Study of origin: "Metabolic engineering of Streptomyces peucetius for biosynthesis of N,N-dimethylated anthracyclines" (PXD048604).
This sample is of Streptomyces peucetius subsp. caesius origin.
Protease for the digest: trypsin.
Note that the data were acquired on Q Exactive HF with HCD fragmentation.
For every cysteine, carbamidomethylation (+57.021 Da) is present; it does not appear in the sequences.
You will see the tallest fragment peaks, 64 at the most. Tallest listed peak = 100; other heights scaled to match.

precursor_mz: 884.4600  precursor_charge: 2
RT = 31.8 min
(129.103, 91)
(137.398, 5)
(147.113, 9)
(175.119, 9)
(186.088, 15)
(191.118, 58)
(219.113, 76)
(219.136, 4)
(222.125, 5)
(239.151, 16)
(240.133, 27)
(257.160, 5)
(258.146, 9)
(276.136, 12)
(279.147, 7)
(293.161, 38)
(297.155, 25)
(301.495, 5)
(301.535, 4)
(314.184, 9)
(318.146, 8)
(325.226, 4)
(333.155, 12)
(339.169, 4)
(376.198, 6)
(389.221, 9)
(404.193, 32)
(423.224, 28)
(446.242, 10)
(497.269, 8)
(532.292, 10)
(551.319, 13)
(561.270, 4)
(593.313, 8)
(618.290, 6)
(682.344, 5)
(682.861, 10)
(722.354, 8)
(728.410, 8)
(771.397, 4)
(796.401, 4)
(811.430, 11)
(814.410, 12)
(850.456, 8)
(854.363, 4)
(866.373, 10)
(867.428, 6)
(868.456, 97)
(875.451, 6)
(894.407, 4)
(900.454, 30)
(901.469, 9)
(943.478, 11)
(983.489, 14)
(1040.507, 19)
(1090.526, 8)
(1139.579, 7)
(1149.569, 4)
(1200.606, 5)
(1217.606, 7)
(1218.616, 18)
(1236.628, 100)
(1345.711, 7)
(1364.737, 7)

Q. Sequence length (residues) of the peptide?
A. 16 residues.

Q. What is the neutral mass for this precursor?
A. Applying (m/z − 1.00728) × 2 yields 1766.905 Da.

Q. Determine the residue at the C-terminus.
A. Residue: lysine (K).

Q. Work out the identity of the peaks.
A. y1-H2O+ at 129.103 | y1+ at 147.113 | int. GQ at 186.088 | a2+ at 191.118 | b2+ at 219.113 | int. QK at 257.160 | y2-H2O+ at 258.146 | b3+ at 276.136 | int. GQK at 314.184 | int. GPY at 318.146 | int. KPV at 325.226 | int. FGQ at 333.155 | a4+ at 376.198 | int. PYK at 389.221 | b4+ at 404.193 | y3+ at 423.224 | int. GPYK at 446.242 | b5+ at 532.292 | y4+ at 551.319 | y12++ at 682.861 | b7+ at 728.410 | y6+ at 811.430 | y7-H2O+ at 850.456 | y7+ at 868.456 | precursor-H2O++ at 875.451 | b9+ at 900.454 | y8+ at 983.489 | y9+ at 1040.507 | y10+ at 1139.579 | b12+ at 1217.606 | y11-H2O+ at 1218.616 | y11+ at 1236.628 | b13+ at 1345.711 | y12+ at 1364.737

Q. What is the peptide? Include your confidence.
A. AFGQKPVGN(deam)GPYKFEK - 99%